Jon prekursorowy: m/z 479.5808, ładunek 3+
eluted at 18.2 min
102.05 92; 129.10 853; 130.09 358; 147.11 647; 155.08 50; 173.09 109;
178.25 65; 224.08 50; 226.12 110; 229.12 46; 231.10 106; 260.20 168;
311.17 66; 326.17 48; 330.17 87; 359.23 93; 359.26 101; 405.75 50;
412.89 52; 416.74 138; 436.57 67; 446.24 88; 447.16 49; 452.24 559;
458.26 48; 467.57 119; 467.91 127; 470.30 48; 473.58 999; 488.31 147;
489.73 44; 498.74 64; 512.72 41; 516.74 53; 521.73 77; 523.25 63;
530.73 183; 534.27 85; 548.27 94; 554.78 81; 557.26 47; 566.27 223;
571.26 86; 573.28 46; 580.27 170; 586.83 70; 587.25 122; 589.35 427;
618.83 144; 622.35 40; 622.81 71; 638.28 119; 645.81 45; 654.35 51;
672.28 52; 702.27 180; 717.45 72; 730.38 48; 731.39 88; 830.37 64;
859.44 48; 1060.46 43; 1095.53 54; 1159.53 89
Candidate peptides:
1) EAKM(+15.99)EDKTEVIK (confidence 0.99)
Modifications: oxidation on M4
Molecular formula: C60H105N15O23S
Precursor mass error: -1.6 ppm
Measured neutral mass: 1435.721 Da
Order not fixed by the main ion series: M4-E5
Fragment assignments: 102.05 -> a1 | 129.10 -> y1-H2O | 130.09 -> y1-NH3 | 147.11 -> y1 | 173.09 -> a2 | 229.12 -> EV internal | 231.10 -> TE internal | 260.20 -> y2 | 311.17 -> b3-H2O | 330.17 -> TEV internal | 359.23 -> y6++ | 359.26 -> y3 | 412.89 -> y10+++ | 416.74 -> y7++ | 436.57 -> y11+++ | 458.26 -> KTEV internal | 470.30 -> y4-H2O | 473.58 -> precursor-H2O+++ | 488.31 -> y4 | 530.73 -> b9-H2O++ | 554.78 -> y9++ | 580.27 -> b10-H2O++ | 586.83 -> y10-CH4SO++ | 587.25 -> b5-H2O | 589.35 -> y5 | 618.83 -> y10++ | 622.35 -> y11-CH4SO++ | 645.81 -> b11++ | 654.35 -> y11++ | 702.27 -> b6-H2O | 717.45 -> y6 | 830.37 -> b7-H2O | 1060.46 -> b9-H2O | 1159.53 -> b10-H2O

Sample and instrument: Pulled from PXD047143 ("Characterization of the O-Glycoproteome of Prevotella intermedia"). organism=Prevotella intermedia ATCC 25611 = DSM 20706. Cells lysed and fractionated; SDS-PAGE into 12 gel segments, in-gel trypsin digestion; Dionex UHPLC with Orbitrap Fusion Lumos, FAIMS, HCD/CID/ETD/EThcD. Peptides were generated by digestion with trypsin. Spectra from Orbitrap Fusion Lumos.